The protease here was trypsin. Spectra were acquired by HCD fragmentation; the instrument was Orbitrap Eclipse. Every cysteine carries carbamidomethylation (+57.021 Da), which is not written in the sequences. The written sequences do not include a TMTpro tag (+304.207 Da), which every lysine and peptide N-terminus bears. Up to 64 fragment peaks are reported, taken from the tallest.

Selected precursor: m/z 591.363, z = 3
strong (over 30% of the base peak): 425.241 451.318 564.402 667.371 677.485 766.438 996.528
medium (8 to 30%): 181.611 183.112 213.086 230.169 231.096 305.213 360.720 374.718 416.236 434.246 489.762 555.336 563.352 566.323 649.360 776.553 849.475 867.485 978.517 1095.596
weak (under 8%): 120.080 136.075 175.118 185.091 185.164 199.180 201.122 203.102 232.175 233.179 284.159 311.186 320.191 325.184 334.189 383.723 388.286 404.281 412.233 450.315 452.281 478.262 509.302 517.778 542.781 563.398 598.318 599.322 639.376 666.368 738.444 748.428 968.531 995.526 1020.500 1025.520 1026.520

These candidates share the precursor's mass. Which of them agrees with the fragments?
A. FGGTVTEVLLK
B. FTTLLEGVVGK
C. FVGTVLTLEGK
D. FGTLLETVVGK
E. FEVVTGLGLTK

Answer: A

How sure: near certain
Annotated peaks:
451.318: y1+
564.402: y2+
667.371: b4+
996.528: b7+
766.438: b5+
677.485: y3+
849.475: b6-H2O+
649.360: b4-H2O+
231.096: internal TE
1095.596: b8+
566.323: b3+
867.485: b6+
213.086: internal TE-H2O
183.112: internal TV-H2O
305.213: whole tag
776.553: y4+
978.517: b7-H2O+
452.281: b1+
120.080: imm F
639.376: a4+
509.302: b2+
201.122: internal TV
748.428: b5-H2O+
738.444: a5+
203.102: internal TE-CO
968.531: a7+